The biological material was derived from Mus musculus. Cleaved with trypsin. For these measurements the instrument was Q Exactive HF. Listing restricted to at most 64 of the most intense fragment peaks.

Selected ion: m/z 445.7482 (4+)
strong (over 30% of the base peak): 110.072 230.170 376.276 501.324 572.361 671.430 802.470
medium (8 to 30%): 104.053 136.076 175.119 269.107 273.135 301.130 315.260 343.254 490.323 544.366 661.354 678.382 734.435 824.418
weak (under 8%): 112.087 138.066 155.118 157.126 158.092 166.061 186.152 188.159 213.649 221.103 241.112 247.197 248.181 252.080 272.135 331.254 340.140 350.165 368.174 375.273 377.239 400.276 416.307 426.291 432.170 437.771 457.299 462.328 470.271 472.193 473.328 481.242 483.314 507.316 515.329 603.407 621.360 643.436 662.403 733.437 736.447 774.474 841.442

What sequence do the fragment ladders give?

Precursor record: m/z 445.7482 | charge 4+ | neutral mass 1778.964 Da.

y ions: C-terminus first, starting mass water plus a proton (19.018):
y1 376.276: +357.258 = K(+229.16)
y2 507.316: +131.040 = M
y3 621.360: +114.044 = N
y4 678.382: +57.022 = G
y5 841.442: +163.060 = Y
From the last y ion up to MH+: 938.53 = residues not identified by this step

b fragments, read from the N-terminus, starting with one proton (1.007):
b1 343.254: +342.247 = L/I with the terminal +229.16
b3 501.324: +158.070 = a gap that may be A + S, or G + T (this step gives no order)
b4 572.361: +71.037 = A
b5 671.430: +99.069 = V
b6 802.470: +131.040 = M

The complement of y 841.442 lies 137.07 from b 802.470: H

The steps fix (tmt)-L[gap 158.070]AVMHYGNMK(tmt), where a mass stands for residues that they leave open. L stands for leucine or isoleucine, which have the same mass.

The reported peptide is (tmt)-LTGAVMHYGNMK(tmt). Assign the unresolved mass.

158.070: TG, 158.069 by calculation
The peptide's calculated mass is 1778.958 Da.

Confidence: confident, 99%
Annotation: 376.276 = y1 +K(tmt), 507.316 = y2 +M, 621.360 = y3 +N, 678.382 = y4 +G, 841.442 = y5 +Y, 343.254 = b1 +(tmt)-L, 501.324 = b3 +TG, 572.361 = b4 +A, 671.430 = b5 +V, 802.470 = b6 +M, 470.271 = b7^2 +H, 661.354 = y4-NH3, 824.418 = y5-NH3, 481.242 = y6-NH3^2, 426.291 = b2-H2O, 483.314 = b3-H2O, 315.260 = a1, 416.307 = a2, 473.328 = a3, 544.366 = a4, 643.436 = a5, 774.474 = a6, 241.112 = int MH-CO, 269.107 = int MH, 273.135 = int HY-CO, 301.130 = int HY, 368.174 = int VMH, 432.170 = int MHY, 472.193 = int HYGN, 104.053 = immonium M, 110.072 = immonium H, 136.076 = immonium Y, 230.170 = tag ion